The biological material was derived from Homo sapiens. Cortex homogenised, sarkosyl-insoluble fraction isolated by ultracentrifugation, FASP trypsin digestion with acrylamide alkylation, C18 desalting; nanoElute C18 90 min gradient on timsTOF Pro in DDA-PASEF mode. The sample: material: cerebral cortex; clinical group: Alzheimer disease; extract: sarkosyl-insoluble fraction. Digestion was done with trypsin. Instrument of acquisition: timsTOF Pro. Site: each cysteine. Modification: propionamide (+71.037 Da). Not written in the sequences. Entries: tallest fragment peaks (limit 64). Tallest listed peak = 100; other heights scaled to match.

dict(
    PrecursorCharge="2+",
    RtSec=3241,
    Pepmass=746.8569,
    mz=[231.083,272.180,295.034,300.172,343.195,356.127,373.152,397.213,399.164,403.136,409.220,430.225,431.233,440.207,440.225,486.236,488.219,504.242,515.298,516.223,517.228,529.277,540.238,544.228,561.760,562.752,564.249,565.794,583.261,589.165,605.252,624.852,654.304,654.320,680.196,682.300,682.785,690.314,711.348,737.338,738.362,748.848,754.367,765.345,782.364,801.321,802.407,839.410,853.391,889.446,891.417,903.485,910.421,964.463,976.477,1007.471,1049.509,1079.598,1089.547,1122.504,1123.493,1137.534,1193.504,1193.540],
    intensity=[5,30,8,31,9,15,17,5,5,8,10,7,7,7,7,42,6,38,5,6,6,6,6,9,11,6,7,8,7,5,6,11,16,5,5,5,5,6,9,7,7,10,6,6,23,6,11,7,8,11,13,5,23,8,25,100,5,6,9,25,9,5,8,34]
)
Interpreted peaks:
272.18 → a2
300.17 → b2
373.15 → WAD internal
409.22 → y3
486.24 → b4
504.24 → y9^2+
561.76 → y10^2+
654.30 → y5
690.31 → y12^2+
711.35 → b7
782.36 → y6
839.41 → b8
910.42 → y8
1007.47 → y9
1122.50 → y10
1193.54 → y11
Candidates, best first: {"LWADPGAQACFSR": 0.99}
Molecular formula: C66H97N19O19S
Theoretical neutral mass: 1491.6929 Da
Error: +4.3 ppm
Bond coverage: 8 of 12
Protein: Guanine nucleotide-binding protein G(z) subunit alpha (GNAZ, P19086)
Residues: 131-143
Organism: Homo sapiens
Neutral mass: 1491.699 Da
Residues the ladder does not order: G6-A7, A9-C10, F11-R13